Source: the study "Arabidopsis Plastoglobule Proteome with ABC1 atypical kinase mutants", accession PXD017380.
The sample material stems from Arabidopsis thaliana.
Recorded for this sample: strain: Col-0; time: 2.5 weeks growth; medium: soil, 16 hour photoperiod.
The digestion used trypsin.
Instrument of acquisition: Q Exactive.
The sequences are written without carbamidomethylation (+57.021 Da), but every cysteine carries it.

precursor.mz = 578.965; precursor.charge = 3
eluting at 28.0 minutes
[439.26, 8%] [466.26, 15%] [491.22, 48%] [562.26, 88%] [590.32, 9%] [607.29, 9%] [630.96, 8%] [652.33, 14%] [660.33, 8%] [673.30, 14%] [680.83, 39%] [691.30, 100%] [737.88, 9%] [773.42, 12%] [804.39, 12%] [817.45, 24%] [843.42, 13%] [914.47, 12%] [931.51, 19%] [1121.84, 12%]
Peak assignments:
491.22	y5
562.26	y6 +A
691.30	y7 +E
804.39	y8 +L
652.33	y13²⁺
680.83	y14²⁺ +G
590.32	b6
817.45	b8 +IN
931.51	b9 +N
466.26	b9²⁺
673.30	y7-H2O
914.47	b9-NH3
Best match: FVKGASINNLEAGSDGR [0.99]
Formula: C73H119N23O26
Monoisotopic mass: 1733.8697 Da